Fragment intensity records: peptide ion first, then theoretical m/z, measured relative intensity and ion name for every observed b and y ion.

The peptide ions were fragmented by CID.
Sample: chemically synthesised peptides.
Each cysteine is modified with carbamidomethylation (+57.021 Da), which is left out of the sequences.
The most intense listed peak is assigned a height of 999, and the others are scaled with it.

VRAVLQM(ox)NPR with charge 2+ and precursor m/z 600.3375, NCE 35
175.119 112 y1
256.177 439 b2
270.187 36 b5 2+
272.172 500 y2
327.214 130 b3
331.158 13 y5 2+
334.216 23 b6 2+
386.215 183 y3
387.700 62 y6 2+
426.282 198 b4
437.234 35 y7 2+
464.755 52 b8 2+
472.753 111 y8 2+
513.282 203 b9 2+
533.250 688 y4
539.366 447 b5
550.803 742 y9 2+
661.309 373 y5
667.425 327 b6
774.393 517 y6
814.460 191 b7
873.461 252 y7
928.503 744 b8
944.498 999 y8
1025.556 147 b9
1100.599 7 y9

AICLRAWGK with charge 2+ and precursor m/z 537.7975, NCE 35
185.128 98 b2
204.134 144 y2
231.129 1 y4 2+
343.194 1 b6 2+
345.159 171 b3
365.722 1 y6 2+
390.214 131 y3
445.737 999 y7 2+
458.243 15 b4
461.251 121 y4
464.745 55 b8 2+
502.279 205 y8 2+
614.344 143 b5
617.352 219 y5
685.381 163 b6
730.436 385 y6
871.461 479 b7
890.466 843 y7
928.482 272 b8
1003.551 3 y8

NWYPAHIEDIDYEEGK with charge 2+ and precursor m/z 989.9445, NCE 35
301.130 50 b2
333.177 36 y3
462.219 31 y4
464.193 251 b3
484.714 1 y8 2+
506.238 1 b8 2+
549.235 4 y9 2+
561.246 10 b4
620.293 1 b10 2+
625.283 244 y5
632.283 10 b5
674.307 135 y11 2+
677.807 4 b11 2+
709.825 29 y12 2+
740.310 116 y6
758.352 604 y13 2+
759.338 100 b12 2+
769.342 84 b6
823.860 8 b13 2+
839.883 803 y14 2+
853.394 245 y7
882.426 103 b7
888.381 9 b14 2+
916.892 8 b15 2+
932.923 45 y15 2+
968.421 118 y8
1011.468 42 b8
1097.463 247 y9
1126.495 152 b9
1210.547 229 y10
1239.579 92 b10
1347.606 182 y11
1354.606 177 b11
1418.643 65 y12
1515.696 999 y13
1517.670 277 b12
1646.712 67 b13
1678.760 68 y14
1775.755 68 b14
1832.776 14 b15

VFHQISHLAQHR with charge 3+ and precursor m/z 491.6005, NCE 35
156.593 1 y2 2+
175.119 27 y1
192.605 1 b3 2+
247.144 49 b2
256.140 8 y4 2+
256.634 8 b4 2+
312.682 74 y5 2+
313.176 20 b5 2+
356.692 3 b6 2+
381.212 46 y6 2+
384.203 90 b3
425.222 161 b7 2+
440.236 81 y3
481.764 183 b8 2+
511.274 230 y4
512.262 96 b4
517.283 54 b9 2+
545.299 244 y9 2+
581.312 35 b10 2+
613.829 999 y10 2+
624.358 121 y5
625.346 64 b5
649.841 47 b11 2+
687.363 66 y11 2+
712.378 28 b6
761.417 14 y6
848.449 14 y7
849.437 32 b7
961.533 20 y8
962.521 12 b8
1033.558 5 b9
1089.591 2 y9
1161.616 8 b10

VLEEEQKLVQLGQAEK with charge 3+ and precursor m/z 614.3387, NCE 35
213.160 70 b2
238.129 6 y4 2+
276.155 12 y2
323.182 20 y6 2+
342.202 21 b3
347.193 24 y3
387.211 60 y7 2+
428.724 30 b7 2+
436.745 55 y8 2+
471.245 100 b4
475.251 35 y4
485.266 192 b8 2+
493.287 16 y9 2+
532.273 337 y5
534.800 196 b9 2+
557.335 43 y10 2+
598.830 232 b10 2+
600.288 88 b5
621.364 13 y11 2+
645.357 158 y6
655.372 275 b11 2+
683.882 48 b12 2+
685.886 50 y12 2+
728.346 53 b6
747.912 46 b13 2+
750.407 210 y13 2+
773.415 242 y7
783.430 64 b14 2+
814.928 999 y14 2+
847.952 54 b15 2+
856.441 66 b7
871.470 66 y15 2+
872.484 78 y8
969.525 117 b8
985.568 6 y9
1068.594 60 b9
1196.652 18 b10
1309.736 3 b11
1366.758 1 b12
1494.816 1 b13

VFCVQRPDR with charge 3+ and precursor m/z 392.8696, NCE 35
175.119 8 y1
194.103 1 y3 2+
247.144 74 b2
272.154 11 y4 2+
290.146 1 y2
336.183 38 y5 2+
385.717 80 y6 2+
387.199 19 y3
395.705 1 b6 2+
407.175 17 b3
444.231 2 b7 2+
465.732 999 y7 2+
501.745 4 b8 2+
506.243 9 b4
539.267 148 y8 2+
543.300 1 y4
634.302 1 b5
671.358 1 y5
790.403 1 b6